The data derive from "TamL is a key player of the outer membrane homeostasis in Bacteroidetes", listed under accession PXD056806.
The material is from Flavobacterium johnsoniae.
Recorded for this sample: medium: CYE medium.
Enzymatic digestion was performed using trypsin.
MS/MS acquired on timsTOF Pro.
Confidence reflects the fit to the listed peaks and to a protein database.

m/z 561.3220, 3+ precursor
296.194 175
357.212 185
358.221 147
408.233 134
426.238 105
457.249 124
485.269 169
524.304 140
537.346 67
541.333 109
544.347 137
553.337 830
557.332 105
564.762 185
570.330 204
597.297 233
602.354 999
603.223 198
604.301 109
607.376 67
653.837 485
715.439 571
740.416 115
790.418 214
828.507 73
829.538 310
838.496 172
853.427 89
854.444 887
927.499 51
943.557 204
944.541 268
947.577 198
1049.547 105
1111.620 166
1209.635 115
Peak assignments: 602.354 y5 | 715.439 y6 +L | 358.221 y6 2+ | 828.507 y7 +I | 943.557 y8 +D | 553.337 b5 | 854.444 b7 +WD | 1209.635 b10 +ILE | 1111.620 y9-H2O | 653.837 b11-NH3 2+
Peptide call: KEPVVWDILENVIK
Conf.: 0.90
Theoretical neutral mass: 1680.9451 Da | Precursor error: -0.5 ppm | Bonds covered: 6 of 13 | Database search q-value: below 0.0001